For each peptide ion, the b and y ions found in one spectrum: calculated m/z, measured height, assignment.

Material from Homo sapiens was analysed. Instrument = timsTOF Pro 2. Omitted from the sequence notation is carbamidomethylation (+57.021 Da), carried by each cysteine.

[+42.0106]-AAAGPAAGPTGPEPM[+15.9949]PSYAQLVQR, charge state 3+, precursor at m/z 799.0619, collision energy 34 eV
(303.178 495) [y2]
(313.151 466) [b4]
(402.246 485) [y3]
(410.203 533) [b5]
(481.241 504) [b6]
(531.291 885) [y9²⁺]
(552.278 923) [b7]
(609.299 999) [b8]
(643.389 875) [y5]
(653.335 599) [y11²⁺]
(714.426 580) [y6]
(766.382 105) [y13²⁺]
(794.893 390) [y14²⁺]
(807.400 419) [b10]
(845.417 609) [y15²⁺]
(864.421 266) [b11]
(877.489 514) [y7]
(893.943 114) [y16²⁺]
(922.454 542) [y17²⁺]
(957.973 561) [y18²⁺]
(961.474 466) [b12]
(964.521 552) [y8]
(1042.017 514) [y20²⁺]
(1061.574 390) [y9]
(1070.528 818) [y21²⁺]
(1090.516 257) [b13]
(1208.609 200) [y10]
(1305.662 514) [y11]

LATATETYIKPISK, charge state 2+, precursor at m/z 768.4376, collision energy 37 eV
(234.145 549) [y2]
(286.176 684) [b3]
(357.213 513) [b4]
(444.282 792) [y4]
(458.261 396) [b5]
(572.377 513) [y5]
(587.304 720) [b6]
(685.461 531) [y6]
(688.351 207) [b7]
(848.524 999) [y7]
(851.415 369) [b8]
(949.572 720) [y8]
(964.499 207) [b9]
(1078.614 234) [y9]
(1092.594 189) [b10]
(1179.662 459) [y10]
(1189.646 531) [b11]
(1250.699 819) [y11]
(1302.730 378) [b12]
(1351.747 288) [y12]
(1422.784 234) [y13]

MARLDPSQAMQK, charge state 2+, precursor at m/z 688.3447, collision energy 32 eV
(359.186 733) [b3]
(587.297 910) [b5]
(692.340 888) [y6]
(771.382 488) [b7]
(789.392 999) [y7]
(904.419 977) [y8]
(1017.503 955) [y9]

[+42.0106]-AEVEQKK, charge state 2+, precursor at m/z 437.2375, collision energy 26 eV
(243.098 229) [b2]
(275.208 134) [y2]
(342.166 70) [b3]
(403.266 346) [y3]
(471.209 75) [b4]
(532.309 978) [y4]
(599.267 10) [b5]
(631.377 999) [y5]
(727.362 79) [b6]
(760.420 539) [y6]

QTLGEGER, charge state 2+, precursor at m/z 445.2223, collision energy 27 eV
(230.114 193) [b2]
(304.162 210) [y2]
(343.198 368) [b3]
(361.183 275) [y3]
(490.226 450) [y4]
(547.247 999) [y5]
(660.331 781) [y6]
(715.326 143) [b7]
(761.379 171) [y7]

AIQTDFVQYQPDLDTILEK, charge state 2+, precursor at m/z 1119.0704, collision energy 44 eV
(313.187 433) [b3]
(389.239 999) [y3]
(529.262 999) [b5]
(603.371 849) [y5]
(676.330 183) [b6]
(775.398 466) [b7]
(903.457 982) [b8]
(1043.562 566) [y9]
(1066.520 966) [b9]
(1171.620 433) [y10]
(1194.579 633) [b10]
(1334.684 416) [y11]
(1561.811 666) [y13]

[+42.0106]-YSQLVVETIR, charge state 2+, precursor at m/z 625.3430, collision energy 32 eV
(293.113 694) [b2]
(421.172 700) [b3]
(617.362 71) [y5]
(633.324 506) [b5]
(732.393 344) [b6]
(829.514 921) [y7]
(861.435 65) [b7]
(957.573 999) [y8]

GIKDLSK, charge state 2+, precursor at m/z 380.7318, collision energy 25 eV
(234.145 70) [y2]
(347.229 171) [y3]
(414.235 72) [b4]
(462.256 134) [y4]
(527.319 55) [b5]
(590.351 999) [y5]
(614.351 72) [b6]
(703.435 49) [y6]